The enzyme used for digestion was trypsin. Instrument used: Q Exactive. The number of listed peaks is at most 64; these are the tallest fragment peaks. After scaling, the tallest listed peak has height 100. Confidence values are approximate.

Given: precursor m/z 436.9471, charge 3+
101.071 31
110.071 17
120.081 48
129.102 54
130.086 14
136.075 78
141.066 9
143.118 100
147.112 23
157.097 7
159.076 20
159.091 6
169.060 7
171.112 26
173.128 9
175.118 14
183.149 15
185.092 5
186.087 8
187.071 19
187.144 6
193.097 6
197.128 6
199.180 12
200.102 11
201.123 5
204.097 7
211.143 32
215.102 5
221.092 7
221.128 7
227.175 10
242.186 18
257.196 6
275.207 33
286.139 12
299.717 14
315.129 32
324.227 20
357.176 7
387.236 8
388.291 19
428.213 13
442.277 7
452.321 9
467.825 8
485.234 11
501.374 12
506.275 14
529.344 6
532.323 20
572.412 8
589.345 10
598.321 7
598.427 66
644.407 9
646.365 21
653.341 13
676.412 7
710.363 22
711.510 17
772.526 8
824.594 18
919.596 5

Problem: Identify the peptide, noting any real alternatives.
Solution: AVDAQLLPLIKK
Posterior probability: 99%
Next best: none in contention

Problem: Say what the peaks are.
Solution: 101.07 -> Imm-Q, 129.10 -> y1-H2O, 130.09 -> y1-NH3, 143.12 -> a2, 147.11 -> y1, 171.11 -> b2, 257.20 -> y2-H2O, 275.21 -> y2, 286.14 -> b3, 299.72 -> y5²⁺, 315.13 -> DAQ internal, 324.23 -> LLP internal, 357.18 -> b4, 388.29 -> y3, 428.21 -> DAQL internal, 452.32 -> PLIK internal, 485.23 -> b5, 501.37 -> y4, 598.32 -> b6, 598.43 -> y5, 711.51 -> y6, 824.59 -> y7

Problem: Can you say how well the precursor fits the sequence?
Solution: Error in ppm: +1.4 (calculated m/z 436.9465).

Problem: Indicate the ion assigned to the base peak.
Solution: What appears at m/z 143.118 is a2, namely the first 2 residues (AV), charge 1+, minus CO.

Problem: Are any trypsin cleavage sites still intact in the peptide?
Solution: No cut occurred after K11, so the count is 1.